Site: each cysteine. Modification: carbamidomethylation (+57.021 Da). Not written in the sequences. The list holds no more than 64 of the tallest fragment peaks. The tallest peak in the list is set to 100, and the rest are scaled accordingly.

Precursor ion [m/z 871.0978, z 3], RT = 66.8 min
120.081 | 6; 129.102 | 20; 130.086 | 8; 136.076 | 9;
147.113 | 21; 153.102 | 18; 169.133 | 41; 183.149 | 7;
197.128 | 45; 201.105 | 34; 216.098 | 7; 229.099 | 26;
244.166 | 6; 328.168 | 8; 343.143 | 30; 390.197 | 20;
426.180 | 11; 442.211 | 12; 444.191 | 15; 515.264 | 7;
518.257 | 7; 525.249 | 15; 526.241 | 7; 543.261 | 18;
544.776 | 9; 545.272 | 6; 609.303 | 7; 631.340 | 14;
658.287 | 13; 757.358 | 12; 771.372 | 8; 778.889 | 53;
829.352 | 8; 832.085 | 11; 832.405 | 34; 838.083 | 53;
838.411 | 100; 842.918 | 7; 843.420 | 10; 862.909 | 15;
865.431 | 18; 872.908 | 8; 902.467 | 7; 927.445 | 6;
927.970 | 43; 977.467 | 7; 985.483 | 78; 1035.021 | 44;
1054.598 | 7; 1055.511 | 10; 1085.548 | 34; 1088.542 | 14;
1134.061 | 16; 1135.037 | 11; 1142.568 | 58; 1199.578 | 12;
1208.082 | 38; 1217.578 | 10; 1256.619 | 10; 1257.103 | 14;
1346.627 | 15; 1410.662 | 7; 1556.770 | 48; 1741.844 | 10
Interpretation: VPMNTVDLGQPIEEWRDLQGGEK (99%)
Modifications: none; Matched intensity: 74%; Backbone bonds with an ion: 18 of 22; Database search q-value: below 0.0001; Residues the ladder does not order: P11-I12, R16-D17, G20-E22
Explained peaks: 129.102 -> y1-H2O, 130.086 -> y1-NH3, 147.113 -> y1, 169.133 -> a2, 197.128 -> b2, 201.105 -> internal PM-CO, 216.098 -> internal NT, 229.099 -> internal PM, 328.168 -> b3, 343.143 -> internal PMN, 390.197 -> y4, 442.211 -> b4, 444.191 -> internal PMNT, 515.264 -> a5, 518.257 -> y5, 525.249 -> b5-H2O, 526.241 -> b5-NH3, 543.261 -> b5, 544.776 -> y9²⁺, 609.303 -> y10²⁺, 631.340 -> y6, 658.287 -> internal PMNTVD, 757.358 -> b7, 778.889 -> y13²⁺, 842.918 -> y14²⁺, 843.420 -> y14²⁺+i, 862.909 -> y15-NH3²⁺, 865.431 -> precursor-NH3³⁺, 902.467 -> y8, 927.445 -> b9, 927.970 -> y16²⁺, 985.483 -> y17²⁺, 1035.021 -> y18²⁺, 1055.511 -> b10, 1085.548 -> y19²⁺, 1088.542 -> y9, 1134.061 -> y20-NH3²⁺, 1142.568 -> y20²⁺, 1199.578 -> y10-H2O, 1208.082 -> y21²⁺, 1217.578 -> y10, 1256.619 -> y22²⁺, 1346.627 -> y11, 1556.770 -> y13, 1741.844 -> y15

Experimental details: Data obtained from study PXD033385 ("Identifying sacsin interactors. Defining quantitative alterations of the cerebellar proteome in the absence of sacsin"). Organisms in this study: Homo sapiens and Mus musculus. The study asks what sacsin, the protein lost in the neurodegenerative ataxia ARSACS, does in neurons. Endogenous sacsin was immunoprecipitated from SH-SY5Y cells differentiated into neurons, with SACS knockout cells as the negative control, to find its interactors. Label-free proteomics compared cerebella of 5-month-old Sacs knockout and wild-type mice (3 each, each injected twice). Recorded for this sample: strain: C57BL/6; material: cerebellum; genotype: wild type; extract: whole tissue lysate (8 M urea); method: Orbitrap Exploris 480. For digestion, trypsin was used. Fragmentation type: HCD.